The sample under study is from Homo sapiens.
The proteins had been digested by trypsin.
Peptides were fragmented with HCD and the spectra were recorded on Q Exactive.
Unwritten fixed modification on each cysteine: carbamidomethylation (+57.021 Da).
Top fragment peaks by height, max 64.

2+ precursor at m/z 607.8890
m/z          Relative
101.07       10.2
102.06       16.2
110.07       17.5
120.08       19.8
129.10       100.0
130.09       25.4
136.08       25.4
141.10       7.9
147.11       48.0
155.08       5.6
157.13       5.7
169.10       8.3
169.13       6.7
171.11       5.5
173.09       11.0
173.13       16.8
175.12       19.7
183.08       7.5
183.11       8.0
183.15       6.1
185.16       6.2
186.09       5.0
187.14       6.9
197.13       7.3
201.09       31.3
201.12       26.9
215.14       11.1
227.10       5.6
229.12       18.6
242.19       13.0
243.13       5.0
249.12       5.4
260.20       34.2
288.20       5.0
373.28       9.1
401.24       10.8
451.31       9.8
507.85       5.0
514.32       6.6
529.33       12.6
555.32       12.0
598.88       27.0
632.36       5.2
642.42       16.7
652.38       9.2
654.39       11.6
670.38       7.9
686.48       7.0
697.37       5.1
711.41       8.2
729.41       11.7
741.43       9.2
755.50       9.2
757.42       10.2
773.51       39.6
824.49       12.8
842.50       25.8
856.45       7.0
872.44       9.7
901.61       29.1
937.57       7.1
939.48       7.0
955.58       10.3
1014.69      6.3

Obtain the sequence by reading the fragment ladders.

The neutral mass of the precursor (m/z 607.8890, 2+) is 1213.763 Da.

y-ion series, C-terminus onward, starting at 19.018 (water plus a proton):
y1 147.11: +128.09 = K
y2 260.20: +113.09 = L/I
y3 373.28: +113.08 = L/I
y ion 686.48: +313.20 = residues left unassigned
y ion 773.51: +87.03 = S
y ion 901.61: +128.10 = K
y ion 1014.69: +113.08 = L/I
Going from the last y ion to the whole peptide (MH+): 200.08 = a gap that may be A + E (this step gives no order)

Series: b; read from: N-terminus; start: a proton (1.007):
b2 201.09: +200.08 = a gap that may be A + E (this step gives no order)
b ion 729.41: +528.32 = residues left unassigned
b ion 842.50: +113.09 = L/I
b ion 955.58: +113.08 = L/I
Between the last b ion and the whole peptide (MH+ - H2O): 241.18 = a gap that may be K + L/I (this step gives no order)

The complement of y 686.48 lies 200.11 from b 729.41: a gap that may be L/I + S, or T + V (this step gives no order)

Putting the steps together: [gap 200.08]LKS[gap 200.11]LLLK. This is not a full sequence. I and L are not distinguished.

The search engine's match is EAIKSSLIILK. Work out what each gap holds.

200.08: EA, 200.080 by calculation
200.11: SL, 200.116 by calculation
The peptide's calculated mass is 1213.765 Da.

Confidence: near certain, 99%
Fragment assignments:
102.06 a1
129.10 y1-H2O
130.09 y1-NH3
147.11 y1
173.09 a2
173.13 SL-CO internal
183.08 b2-H2O
183.11 SL-H2O internal
201.09 b2
201.12 SL internal
242.19 y2-H2O
260.20 y2
373.28 y3
401.24 SSLI internal
451.31 y8++
507.85 y9++
598.88 p-H2O++
686.48 y6
711.41 b7-H2O
729.41 b7
755.50 y7-H2O
773.51 y7
824.49 b8-H2O
842.50 b8
901.61 y8
937.57 b9-H2O
955.58 b9
1014.69 y9